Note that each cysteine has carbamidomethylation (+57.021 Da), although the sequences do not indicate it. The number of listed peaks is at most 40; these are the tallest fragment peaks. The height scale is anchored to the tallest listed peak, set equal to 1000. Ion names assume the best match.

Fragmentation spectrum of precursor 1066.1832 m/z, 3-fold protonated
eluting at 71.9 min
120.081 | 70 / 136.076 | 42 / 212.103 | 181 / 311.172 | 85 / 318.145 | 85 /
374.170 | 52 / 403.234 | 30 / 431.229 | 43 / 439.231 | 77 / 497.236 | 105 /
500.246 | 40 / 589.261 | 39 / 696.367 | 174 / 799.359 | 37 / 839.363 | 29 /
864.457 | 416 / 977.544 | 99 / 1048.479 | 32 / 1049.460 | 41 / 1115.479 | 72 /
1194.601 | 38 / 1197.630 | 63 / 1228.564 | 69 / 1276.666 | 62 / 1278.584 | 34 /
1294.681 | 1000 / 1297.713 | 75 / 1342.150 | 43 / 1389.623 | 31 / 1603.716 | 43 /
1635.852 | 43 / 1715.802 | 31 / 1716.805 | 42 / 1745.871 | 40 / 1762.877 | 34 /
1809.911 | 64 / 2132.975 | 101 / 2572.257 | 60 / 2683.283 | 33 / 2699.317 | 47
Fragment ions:
120.081 Imm-F
136.076 Imm-Y
212.103 int PN
311.172 int PNV
318.145 int PGY
374.170 int QGST
431.229 int LPGY
439.231 int PNVQ
497.236 b5
500.246 y4
696.367 y6
864.457 y8
977.544 y9
1197.630 y11
1276.666 y12-18
1294.681 y12
1342.150 y25-17^2
1635.852 y15
2572.257 y24
2683.283 y25-17
Proposed peptide: GEPNVQGSTDMANLFNNLPGYLPAPVHTDK
Confidence: strong, 90%
Molecular formula: C140H214N38O46S
Share of listed intensity explained: 75%
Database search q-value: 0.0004
Order taken from the database: G1-V5, G7-F15, N16-L18, G20-Y21, P23-A24, P25-V26, H27-K30

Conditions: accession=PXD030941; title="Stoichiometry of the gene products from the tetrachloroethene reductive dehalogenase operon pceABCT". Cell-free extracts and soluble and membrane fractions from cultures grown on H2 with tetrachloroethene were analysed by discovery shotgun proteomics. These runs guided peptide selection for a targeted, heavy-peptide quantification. Sonication lysis, ultracentrifugation into soluble and membrane fractions, RapiGest, reduction/alkylation, Trypsin/LysC digestion, C18 stage tip; nanoLC C18 150 min gradient on Orbitrap Exploris 480, DDA top10 HCD. The proteins were cleaved with trypsin. MS instrument: Orbitrap Exploris 480.